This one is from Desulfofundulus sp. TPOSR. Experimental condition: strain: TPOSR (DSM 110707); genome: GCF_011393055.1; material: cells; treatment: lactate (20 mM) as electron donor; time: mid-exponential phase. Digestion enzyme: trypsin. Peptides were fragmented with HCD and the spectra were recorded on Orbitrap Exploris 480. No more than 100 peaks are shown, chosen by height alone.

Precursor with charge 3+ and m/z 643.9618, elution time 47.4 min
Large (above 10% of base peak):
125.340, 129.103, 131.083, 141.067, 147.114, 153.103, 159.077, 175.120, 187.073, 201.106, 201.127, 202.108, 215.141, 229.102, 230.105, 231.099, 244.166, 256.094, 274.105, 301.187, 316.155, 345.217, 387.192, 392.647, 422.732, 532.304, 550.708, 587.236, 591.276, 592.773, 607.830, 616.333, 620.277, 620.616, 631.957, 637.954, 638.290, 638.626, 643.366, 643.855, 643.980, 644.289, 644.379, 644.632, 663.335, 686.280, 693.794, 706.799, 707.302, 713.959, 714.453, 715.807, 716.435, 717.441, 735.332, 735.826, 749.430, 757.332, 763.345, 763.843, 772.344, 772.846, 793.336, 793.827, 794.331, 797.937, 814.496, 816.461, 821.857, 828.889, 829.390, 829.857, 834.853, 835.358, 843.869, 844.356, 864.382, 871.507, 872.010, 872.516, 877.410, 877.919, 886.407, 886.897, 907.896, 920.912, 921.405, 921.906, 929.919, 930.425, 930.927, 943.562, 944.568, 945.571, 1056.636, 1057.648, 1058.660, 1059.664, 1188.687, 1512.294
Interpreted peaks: [(147.114, "y1 +K"), (244.166, "y2 +P"), (345.217, "y3 +T"), (616.333, "y6 +GVD"), (715.807, "y13++"), (772.344, "y14++ +L"), (828.889, "y15++ +L"), (886.407, "y16++ +D"), (929.919, "y17++ +S"), (159.077, "b2 +AS"), (274.105, "b3 +D"), (387.192, "b4 +L"), (129.103, "y1-H2O"), (706.799, "y13-H2O++"), (763.345, "y14-H2O++"), (920.912, "y17-H2O++"), (141.067, "b2-H2O"), (256.094, "b3-H2O"), (131.083, "a2"), (637.954, "precursor-H2O+++"), (638.290, "precursor-NH3+++"), (316.155, "internal SDL"), (638.626, "precursor-NH3+++ M+1"), (707.302, "y13-H2O++ M+1"), (763.843, "y14-H2O++ M+1"), (772.846, "y14++ M+1"), (829.390, "y15++ M+1"), (930.425, "y17++ M+1"), (930.927, "y17++ M+2")]
Hits:
#1 ASDLLMDMANTLGVDTPK with a calcium ion in place of two protons (+37.947 Da); the site is not settled 0.90
From protein: Carbon monoxide dehydrogenase (SAMN02745219_00985, A0A1M6DNM0) | Residues: 553-570 | Precursor neutral mass: 1928.864 Da